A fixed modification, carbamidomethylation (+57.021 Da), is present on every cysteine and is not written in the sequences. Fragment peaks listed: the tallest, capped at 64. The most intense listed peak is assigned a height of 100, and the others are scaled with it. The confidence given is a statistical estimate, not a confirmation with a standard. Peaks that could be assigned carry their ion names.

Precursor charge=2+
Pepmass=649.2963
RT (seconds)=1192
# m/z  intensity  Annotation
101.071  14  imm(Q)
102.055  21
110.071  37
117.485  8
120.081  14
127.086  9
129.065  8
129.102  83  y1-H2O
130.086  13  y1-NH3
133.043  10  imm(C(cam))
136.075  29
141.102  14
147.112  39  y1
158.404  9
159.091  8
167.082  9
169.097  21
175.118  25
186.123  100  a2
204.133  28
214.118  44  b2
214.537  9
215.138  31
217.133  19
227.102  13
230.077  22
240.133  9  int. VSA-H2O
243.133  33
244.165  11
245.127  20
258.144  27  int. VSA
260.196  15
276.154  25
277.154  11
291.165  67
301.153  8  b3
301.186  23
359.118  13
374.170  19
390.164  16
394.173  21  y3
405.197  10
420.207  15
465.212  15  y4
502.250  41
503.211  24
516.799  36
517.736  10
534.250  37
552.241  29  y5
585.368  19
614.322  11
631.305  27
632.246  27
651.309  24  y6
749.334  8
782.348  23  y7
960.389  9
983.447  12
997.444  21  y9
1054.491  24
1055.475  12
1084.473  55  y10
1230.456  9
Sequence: NVSSQMVSACSK (almost certain, 99%)
Elemental formula: C50H88N16O20S2 | Calculated mass: 1296.5802 Da | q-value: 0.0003 | From protein: Vacuolar protein sorting-associated protein 8 homolog (LOC116288025, A0A6P8HD26) | Position in protein: 128-139

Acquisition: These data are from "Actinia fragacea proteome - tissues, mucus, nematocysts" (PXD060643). The sample was obtained from Actinia fragacea. The digesting enzyme was trypsin. Instrument used: Q Exactive HF.